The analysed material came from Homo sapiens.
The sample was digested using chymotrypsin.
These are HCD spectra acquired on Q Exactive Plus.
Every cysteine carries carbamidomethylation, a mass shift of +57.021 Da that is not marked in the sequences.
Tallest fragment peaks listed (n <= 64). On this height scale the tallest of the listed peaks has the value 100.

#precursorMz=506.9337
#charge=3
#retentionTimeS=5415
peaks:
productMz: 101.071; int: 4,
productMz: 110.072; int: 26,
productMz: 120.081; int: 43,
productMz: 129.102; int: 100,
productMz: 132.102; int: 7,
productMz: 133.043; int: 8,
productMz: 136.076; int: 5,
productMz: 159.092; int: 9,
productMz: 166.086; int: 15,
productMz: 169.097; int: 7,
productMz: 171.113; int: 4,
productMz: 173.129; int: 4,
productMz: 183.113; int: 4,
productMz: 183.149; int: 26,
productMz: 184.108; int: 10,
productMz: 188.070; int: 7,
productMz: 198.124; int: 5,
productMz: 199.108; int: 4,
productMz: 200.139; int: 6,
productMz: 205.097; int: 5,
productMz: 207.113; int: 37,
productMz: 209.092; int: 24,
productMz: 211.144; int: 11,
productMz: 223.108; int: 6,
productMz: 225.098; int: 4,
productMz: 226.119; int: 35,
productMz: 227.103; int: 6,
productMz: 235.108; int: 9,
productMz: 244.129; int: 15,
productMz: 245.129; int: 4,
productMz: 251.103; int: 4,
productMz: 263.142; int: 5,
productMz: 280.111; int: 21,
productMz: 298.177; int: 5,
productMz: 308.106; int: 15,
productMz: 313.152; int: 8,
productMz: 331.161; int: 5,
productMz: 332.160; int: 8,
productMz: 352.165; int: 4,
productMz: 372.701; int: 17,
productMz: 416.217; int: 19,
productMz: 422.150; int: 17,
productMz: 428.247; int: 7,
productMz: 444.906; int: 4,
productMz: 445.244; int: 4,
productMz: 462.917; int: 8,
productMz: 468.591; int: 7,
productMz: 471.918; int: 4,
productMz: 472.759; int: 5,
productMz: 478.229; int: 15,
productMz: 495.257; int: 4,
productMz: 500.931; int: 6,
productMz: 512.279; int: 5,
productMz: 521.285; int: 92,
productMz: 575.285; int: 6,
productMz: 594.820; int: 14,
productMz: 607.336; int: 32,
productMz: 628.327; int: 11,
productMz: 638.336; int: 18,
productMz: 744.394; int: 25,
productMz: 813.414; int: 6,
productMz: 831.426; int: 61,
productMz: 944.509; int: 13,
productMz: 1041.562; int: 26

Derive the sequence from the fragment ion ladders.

The precursor ion (m/z 506.9337, charge 3+) has a neutral mass of 1517.779 Da.

y series, read from the C-terminus, starting from water plus a proton (19.018):
y1 205.097: +186.079 = W
y2 352.165: +147.068 = F
y4 607.336: +255.171 = perhaps R + V (order unknown)
y5 744.394: +137.058 = H
y6 831.426: +87.032 = S
y7 944.509: +113.083 = L/I
y8 1041.562: +97.053 = P
Last y ion to whole peptide (MH+): 477.22 = a gap of unknown composition

b ladder, starting at 1.007 for a proton, read from the N-terminus:
b2 244.129: +243.122 = perhaps D + K, or R + S (order unknown)
b3 331.161: +87.032 = S
b4 478.229: +147.068 = F
b5 575.285: +97.056 = P

What the steps support is [gap 243.122]SFPLSH[gap 255.171]FW; they leave the rest open. I and L are not distinguished.

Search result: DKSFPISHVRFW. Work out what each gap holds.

- DK: calculated 243.122, observed 243.122
- VR: calculated 255.170, observed 255.171
The whole peptide comes to 1517.778 Da, against 1517.779 measured.

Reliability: near certain
Assignments:
110.072,H immonium
120.081,F immonium
159.092,W immonium
166.086,b3^2
183.149,int PI-CO
205.097,y1
207.113,int SF-CO
211.144,int PI
225.098,int SH
226.119,b2-H2O
227.103,b2-NH3
235.108,int SF
244.129,b2
245.129,int FP
298.177,int PIS
313.152,b3-H2O
331.161,b3
332.160,int SFP
352.165,y2
372.701,y5^2
416.217,y6^2
445.244,int SFPI
468.591,y11^3
472.759,y7^2
478.229,b4
500.931,parent-H2O^3
512.279,y8-H2O^2
521.285,y8^2
575.285,b5
594.820,y9^2
607.336,y4
638.336,y10^2
744.394,y5
813.414,y6-H2O
831.426,y6
944.509,y7
1041.562,y8